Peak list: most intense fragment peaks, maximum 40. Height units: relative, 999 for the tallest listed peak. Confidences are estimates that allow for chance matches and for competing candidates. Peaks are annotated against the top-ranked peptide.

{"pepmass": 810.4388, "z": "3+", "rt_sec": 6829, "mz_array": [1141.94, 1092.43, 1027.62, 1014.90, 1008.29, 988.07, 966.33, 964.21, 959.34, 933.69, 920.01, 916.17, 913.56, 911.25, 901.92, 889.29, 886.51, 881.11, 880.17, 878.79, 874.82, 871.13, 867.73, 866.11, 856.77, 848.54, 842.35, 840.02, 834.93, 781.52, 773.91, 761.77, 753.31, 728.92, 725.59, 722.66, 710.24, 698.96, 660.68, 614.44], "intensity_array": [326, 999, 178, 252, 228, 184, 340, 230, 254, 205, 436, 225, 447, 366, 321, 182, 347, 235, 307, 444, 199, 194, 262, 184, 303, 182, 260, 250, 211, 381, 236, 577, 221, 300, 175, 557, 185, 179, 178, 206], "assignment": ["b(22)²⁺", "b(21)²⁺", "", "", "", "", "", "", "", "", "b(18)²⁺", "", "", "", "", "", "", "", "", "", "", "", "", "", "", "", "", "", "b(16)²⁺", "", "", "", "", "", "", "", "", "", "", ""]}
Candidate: ADPRYETIVLPVGSGLAVSTRVE (confidence 90%)
Modifications: none | Monoisotopic mass: 2428.2962 Da | Share of listed intensity explained: 17% | Backbone bonds with an ion: 4 of 22 | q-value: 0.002 | Order not shown by the fragments: A1-L16, A17-V18, S19-R21

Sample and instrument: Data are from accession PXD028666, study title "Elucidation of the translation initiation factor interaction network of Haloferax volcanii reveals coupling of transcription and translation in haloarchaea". Material from Haloferax volcanii was analysed. Conditions of this sample: material: cytoplasmic extract, nickel affinity eluate; extract: His6-tag co-affinity isolation, tryptic digest. Proteolysis was carried out with trypsin. The mass spectrometer used was LTQ Orbitrap Velos, with CID as the fragmentation method. Fragment masses are of low resolution, good to about 0.5 m/z.